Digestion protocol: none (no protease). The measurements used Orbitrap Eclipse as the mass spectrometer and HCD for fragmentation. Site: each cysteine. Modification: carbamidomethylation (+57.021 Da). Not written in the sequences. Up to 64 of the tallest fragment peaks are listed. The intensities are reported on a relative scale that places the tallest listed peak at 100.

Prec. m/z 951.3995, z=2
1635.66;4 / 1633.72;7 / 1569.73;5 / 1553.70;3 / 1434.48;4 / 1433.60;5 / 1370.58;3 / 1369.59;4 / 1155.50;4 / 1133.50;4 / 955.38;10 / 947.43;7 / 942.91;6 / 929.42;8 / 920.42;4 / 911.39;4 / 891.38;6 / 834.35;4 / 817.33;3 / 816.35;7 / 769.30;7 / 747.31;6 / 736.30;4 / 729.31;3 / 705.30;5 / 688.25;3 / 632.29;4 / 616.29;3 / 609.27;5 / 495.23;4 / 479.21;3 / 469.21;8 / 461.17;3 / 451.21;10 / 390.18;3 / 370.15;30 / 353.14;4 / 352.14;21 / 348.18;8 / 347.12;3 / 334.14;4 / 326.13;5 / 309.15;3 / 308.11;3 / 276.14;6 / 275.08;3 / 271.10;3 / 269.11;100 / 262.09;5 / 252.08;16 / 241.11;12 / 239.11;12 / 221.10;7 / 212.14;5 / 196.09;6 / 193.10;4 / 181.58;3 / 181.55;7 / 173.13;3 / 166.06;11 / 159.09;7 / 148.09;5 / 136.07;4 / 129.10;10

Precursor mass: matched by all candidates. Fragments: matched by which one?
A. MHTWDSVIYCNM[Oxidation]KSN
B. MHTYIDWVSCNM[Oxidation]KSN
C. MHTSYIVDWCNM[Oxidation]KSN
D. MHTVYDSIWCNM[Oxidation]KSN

Answer: D

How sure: 0.99
Interpreted peaks: b2 269.11, b3 370.15, b3-18 352.14, a2 241.11, HT internal 239.11, y7 955.38, b4-18 451.21, y3 348.18, b8-18 929.42, Imm-W 159.09, b8 947.43, HT-18 internal 221.10, y6 769.30, y13 1633.72, y7-64 891.38, b6 747.31, M[Oxidation]K internal 276.14, y11 1433.60, y5 609.27, y6-64 705.30, NM[Oxidation] internal 262.09, b7 834.35, y9 1155.50, b5 632.29, Imm-Y 136.07, b9 1133.50, y11-64 1369.59, y4 495.23, b6-18 729.31, WC internal 347.12